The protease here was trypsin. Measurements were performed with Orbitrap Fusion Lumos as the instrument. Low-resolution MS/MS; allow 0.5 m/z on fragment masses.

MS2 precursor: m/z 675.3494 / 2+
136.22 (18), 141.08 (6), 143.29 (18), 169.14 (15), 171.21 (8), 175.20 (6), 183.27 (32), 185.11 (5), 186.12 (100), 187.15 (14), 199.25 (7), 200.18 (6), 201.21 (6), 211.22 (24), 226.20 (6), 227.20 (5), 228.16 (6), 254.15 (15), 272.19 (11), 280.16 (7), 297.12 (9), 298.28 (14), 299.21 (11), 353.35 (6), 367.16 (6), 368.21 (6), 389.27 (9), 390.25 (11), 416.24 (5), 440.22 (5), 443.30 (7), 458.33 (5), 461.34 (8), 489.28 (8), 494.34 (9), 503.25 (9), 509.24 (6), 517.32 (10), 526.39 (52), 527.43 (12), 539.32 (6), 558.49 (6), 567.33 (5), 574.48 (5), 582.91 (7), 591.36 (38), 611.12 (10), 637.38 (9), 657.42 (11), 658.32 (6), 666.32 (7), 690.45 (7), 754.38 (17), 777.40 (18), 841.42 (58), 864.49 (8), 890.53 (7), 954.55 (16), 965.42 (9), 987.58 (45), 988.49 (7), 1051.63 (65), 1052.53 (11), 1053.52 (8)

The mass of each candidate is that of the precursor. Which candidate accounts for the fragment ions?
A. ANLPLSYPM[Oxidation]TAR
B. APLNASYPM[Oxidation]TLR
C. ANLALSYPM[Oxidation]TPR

ANLPLSYPM[Oxidation]TAR, option A. Per candidate, the matched b and y ions number 12 for A, 5 for B and 8 for C.

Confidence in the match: confident, 99%
Peak annotations:
- 136.22: Imm-Y
- 169.14: b(2)-NH3
- 175.20: y(1)
- 186.12: b(2)
- 228.16: y(2)-H2O
- 299.21: b(3)
- 494.34: y(4)
- 509.24: b(5)
- 517.32: y(9)-H2O^2
- 526.39: y(9)^2
- 582.91: y(10)^2
- 591.36: y(5)
- 754.38: y(6)
- 841.42: y(7)
- 954.55: y(8)
- 1051.63: y(9)
- 1052.53: y(9) iso1